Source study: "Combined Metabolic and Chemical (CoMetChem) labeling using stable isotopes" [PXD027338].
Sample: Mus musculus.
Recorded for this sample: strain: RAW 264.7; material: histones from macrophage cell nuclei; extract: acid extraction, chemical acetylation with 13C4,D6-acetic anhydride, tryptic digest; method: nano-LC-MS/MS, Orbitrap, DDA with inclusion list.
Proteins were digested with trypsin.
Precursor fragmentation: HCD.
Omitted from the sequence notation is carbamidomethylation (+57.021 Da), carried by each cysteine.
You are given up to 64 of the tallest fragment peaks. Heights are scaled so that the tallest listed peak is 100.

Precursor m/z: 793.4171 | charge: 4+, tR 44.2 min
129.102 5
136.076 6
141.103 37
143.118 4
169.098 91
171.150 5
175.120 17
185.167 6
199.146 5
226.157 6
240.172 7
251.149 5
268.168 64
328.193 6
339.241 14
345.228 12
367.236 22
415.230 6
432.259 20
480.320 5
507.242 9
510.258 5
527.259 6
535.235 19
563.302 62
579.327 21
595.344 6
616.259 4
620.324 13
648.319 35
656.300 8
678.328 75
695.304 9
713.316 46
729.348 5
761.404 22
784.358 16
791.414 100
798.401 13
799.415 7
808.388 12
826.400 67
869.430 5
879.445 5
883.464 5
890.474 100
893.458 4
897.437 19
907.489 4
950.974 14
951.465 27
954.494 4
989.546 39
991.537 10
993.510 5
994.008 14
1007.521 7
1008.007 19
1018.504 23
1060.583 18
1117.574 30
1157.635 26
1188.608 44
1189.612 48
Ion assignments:
imm Y	136.08
internal-AP-CO	141.10
internal-AP	169.10
internal-VV-CO	171.15
y1	175.12
internal-VV	199.15
internal-PK	226.16
internal-HL	251.15
internal-VAP	268.17
y3-NH3	328.19
y3	345.23
internal-PAVV	367.24
y4-NH3	415.23
y4	432.26
internal-PAVVI	480.32
b4	535.24
y5	563.30
y11^2+	579.33
a5	620.32
b5	648.32
y6	678.33
b6	761.40
y7	791.41
y17^2+	879.45
y8	890.47
b17^2+	950.97
y9	989.55
b18^2+	1007.52
b8	1018.50
y10	1060.58
b9	1117.57
y11	1157.64
b10	1188.61
b10 iso1	1189.61
Hits: {"AYYHLLEQVAPKGDEEGIPAVVIDMSGLR": "99%"}
Monoisotopic mass: 3169.6118 Da
Precursor error: +8.7 ppm
Share of listed intensity explained: 73%
Bond coverage: 18 of 28
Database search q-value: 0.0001
Neutral mass: 3169.639 Da
Order not fixed by the main ion series: A1-H4, E7-Q8, P11-K12, G13-G17, G27-L28